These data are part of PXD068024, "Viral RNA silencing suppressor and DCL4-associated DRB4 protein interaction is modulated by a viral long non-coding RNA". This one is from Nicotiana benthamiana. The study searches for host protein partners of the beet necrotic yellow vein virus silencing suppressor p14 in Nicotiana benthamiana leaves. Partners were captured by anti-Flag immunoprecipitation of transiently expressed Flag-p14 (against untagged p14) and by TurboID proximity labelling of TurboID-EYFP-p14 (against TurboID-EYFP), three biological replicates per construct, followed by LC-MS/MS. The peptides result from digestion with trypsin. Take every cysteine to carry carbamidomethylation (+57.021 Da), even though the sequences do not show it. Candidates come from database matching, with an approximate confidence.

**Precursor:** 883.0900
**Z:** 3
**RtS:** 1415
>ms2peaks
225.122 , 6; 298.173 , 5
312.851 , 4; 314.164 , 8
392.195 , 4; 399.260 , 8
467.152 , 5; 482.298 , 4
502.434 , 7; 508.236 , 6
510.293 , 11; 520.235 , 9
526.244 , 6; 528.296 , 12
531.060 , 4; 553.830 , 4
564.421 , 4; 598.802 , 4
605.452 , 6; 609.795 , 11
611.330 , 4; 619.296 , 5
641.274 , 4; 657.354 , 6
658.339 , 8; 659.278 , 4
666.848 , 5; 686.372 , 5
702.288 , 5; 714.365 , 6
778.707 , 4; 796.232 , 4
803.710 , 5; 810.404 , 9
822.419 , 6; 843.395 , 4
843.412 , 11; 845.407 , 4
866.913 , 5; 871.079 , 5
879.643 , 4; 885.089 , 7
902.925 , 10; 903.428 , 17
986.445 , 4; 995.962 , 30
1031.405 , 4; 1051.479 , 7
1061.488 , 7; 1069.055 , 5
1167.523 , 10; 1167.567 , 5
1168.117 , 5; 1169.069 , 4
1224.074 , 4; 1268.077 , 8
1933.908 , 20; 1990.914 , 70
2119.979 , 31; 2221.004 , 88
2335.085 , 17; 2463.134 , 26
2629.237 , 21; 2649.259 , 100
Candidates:
1. LAELTEGEGEAESIEENKVVEESR (0.90)
Modified residues: none | Theoretical neutral mass: 2646.2508 Da | Precursor error: -1.0 ppm | Explained intensity: 51% | Bonds covered: 10 of 23 | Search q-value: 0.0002 | Precursor neutral mass: 2646.248 Da | Order not fixed by the main ion series: L1-A2, G9-I14, E15-V19, E21-R24
Peak assignments:
  520.24 y4
  619.30 y5
  609.80 y10(2+)
  902.93 y16(2+)
  1933.91 y17
  1990.91 y18
  995.96 y18(2+)
  2119.98 y19
  2221.00 y20
  1167.57 y21(2+)
  2463.13 y22
  528.30 b5
  657.35 b6
  714.37 b7
  843.41 b8
  1051.48 y19-H2O(2+)
  510.29 b5-H2O
  686.37 a7
  903.43 y16(2+)+i